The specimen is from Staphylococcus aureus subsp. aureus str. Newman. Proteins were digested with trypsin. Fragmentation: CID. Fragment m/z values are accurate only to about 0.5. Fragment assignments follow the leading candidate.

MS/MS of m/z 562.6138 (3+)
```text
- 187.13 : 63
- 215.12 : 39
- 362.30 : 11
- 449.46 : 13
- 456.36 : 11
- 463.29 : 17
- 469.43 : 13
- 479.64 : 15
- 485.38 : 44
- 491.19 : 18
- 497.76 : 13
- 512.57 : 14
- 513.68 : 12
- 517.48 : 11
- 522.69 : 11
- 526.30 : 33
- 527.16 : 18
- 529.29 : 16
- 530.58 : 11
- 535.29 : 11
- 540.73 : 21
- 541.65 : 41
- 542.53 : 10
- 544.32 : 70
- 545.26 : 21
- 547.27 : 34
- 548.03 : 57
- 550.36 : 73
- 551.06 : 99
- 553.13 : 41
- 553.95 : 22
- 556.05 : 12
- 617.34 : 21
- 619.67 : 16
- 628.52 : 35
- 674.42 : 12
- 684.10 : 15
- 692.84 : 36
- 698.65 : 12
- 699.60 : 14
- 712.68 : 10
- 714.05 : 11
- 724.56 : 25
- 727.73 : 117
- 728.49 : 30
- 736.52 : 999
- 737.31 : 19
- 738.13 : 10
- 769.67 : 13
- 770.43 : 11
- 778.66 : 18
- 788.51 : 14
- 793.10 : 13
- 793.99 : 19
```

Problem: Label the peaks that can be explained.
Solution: 736.52 is y(13)^2 | 727.73 is y(13)-18^2 or y(13)-17^2 | 187.13 is a(2) | 215.12 is b(2) | 692.84 is y(12)^2 | 628.52 is y(11)^2 | 526.30 is b(10)-18^2 | 617.34 is y(5)

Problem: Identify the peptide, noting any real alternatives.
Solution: TLSEQTTHNGPLMTR
How sure: 99%